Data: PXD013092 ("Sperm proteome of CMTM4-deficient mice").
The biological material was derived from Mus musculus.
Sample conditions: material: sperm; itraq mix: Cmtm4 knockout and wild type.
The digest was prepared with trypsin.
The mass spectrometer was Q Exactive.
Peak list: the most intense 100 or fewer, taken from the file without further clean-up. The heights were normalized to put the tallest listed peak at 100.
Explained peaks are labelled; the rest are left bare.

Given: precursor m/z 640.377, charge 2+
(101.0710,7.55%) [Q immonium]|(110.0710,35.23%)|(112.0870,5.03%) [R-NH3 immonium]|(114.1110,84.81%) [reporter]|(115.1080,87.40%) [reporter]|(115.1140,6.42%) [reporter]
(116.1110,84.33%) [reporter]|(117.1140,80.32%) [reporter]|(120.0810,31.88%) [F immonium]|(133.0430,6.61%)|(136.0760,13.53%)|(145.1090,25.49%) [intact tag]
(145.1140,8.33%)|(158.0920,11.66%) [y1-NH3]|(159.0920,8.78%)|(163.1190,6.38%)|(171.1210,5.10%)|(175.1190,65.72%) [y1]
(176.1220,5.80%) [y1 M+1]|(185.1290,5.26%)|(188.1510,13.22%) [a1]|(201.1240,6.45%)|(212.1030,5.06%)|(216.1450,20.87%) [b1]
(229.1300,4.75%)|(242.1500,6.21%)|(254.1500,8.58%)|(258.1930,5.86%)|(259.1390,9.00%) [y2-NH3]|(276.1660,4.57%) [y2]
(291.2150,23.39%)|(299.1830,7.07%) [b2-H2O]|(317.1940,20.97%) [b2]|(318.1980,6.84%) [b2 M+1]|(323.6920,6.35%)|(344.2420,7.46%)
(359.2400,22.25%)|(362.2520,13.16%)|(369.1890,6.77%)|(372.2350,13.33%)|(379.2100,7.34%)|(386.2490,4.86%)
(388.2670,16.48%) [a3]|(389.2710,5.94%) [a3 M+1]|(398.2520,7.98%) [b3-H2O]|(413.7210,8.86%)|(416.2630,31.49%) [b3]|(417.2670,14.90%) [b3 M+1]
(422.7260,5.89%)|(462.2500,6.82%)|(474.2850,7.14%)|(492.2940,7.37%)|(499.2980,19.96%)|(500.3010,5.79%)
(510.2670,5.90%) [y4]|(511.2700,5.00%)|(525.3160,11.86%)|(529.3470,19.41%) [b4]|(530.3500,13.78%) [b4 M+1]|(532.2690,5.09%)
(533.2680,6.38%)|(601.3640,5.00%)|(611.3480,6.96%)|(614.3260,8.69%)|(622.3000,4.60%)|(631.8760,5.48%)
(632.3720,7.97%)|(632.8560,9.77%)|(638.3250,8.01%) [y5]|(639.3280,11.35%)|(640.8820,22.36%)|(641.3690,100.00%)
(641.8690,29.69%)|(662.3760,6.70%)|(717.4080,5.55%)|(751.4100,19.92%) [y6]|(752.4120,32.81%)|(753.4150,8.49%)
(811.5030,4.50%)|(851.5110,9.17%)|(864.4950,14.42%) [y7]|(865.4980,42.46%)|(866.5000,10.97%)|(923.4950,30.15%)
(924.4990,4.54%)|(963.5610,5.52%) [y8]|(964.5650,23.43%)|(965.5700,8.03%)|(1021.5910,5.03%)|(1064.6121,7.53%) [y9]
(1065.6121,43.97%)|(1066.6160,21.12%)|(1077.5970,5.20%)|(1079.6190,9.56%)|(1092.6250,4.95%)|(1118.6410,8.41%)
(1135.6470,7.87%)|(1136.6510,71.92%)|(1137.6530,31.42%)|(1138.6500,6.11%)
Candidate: [iTRAQ4plex]-ATVIIQSFTR - 99%
Formula: C55[13C]3H98N15[15N]O16 | Calculated monoisotopic mass: 1278.7418 Da | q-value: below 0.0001 | Protein's organism: Mus musculus | Measured neutral mass: 1278.739 Da